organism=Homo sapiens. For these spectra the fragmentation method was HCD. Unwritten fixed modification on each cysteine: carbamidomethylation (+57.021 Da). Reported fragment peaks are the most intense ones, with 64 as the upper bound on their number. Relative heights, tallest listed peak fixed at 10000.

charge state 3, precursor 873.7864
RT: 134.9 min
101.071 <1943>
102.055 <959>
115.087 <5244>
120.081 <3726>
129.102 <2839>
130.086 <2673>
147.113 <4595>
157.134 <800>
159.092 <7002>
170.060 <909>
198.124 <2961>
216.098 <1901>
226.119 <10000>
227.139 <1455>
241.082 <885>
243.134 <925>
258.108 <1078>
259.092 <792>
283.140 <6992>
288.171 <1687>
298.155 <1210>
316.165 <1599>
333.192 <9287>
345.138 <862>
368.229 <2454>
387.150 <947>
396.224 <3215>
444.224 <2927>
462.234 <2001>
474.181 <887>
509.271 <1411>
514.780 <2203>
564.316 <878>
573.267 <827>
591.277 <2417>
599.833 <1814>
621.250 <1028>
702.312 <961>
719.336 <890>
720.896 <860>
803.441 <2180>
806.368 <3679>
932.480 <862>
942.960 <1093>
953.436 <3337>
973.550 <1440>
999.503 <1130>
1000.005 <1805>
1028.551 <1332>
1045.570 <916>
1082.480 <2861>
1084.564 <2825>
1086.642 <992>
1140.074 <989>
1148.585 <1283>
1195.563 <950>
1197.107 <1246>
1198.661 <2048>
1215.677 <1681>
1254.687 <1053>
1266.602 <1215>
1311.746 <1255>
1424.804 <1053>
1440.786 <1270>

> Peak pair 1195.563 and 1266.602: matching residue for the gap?
The two peaks differ by 71.039; this matches alanine (A), residue mass 71.037.

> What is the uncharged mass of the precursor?
Neutral mass = 3 × (m/z − 1.00728) = 2618.337 Da.

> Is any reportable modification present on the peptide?
Yes, as follows: acetylation on the N-terminus.

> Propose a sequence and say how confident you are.
[Acetyl]-ALPQGLLTFRDVAIEFSQEEWK
Confidence: very strong, 99%
Other contenders: n/a

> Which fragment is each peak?
147.11 → y1 +K
333.19 → y2 +W
462.23 → y3 +E
591.28 → y4 +E
719.34 → y5 +Q
806.37 → y6 +S
953.44 → y7 +F
1082.48 → y8 +E
1195.56 → y9 +I
1266.60 → y10 +A
942.96 → y15 2+
999.50 → y16 2+ +L
1084.56 → y18 2+ +GL
1148.59 → y19 2+ +Q
1197.11 → y20 2+ +P
227.14 → b2 +[Acetyl]-AL
509.27 → b5 +PQG
1254.69 → b11
129.10 → y1-H2O
130.09 → y1-NH3
316.17 → y2-NH3
444.22 → y3-H2O
573.27 → y4-H2O
702.31 → y5-NH3
1140.07 → y19-NH3 2+
198.12 → int PQ-CO
216.10 → int SQ
226.12 → int PQ
241.08 → int EE-H2O
243.13 → int IE
258.11 → int QE
259.09 → int EE
283.14 → int PQG
345.14 → int SQE
387.15 → int QEE
396.22 → int LPQG
474.18 → int SQEE
101.07 → imm(Q)
102.06 → imm(E)
120.08 → imm(F)
159.09 → imm(W)
1000.01 → y16 2+ isotope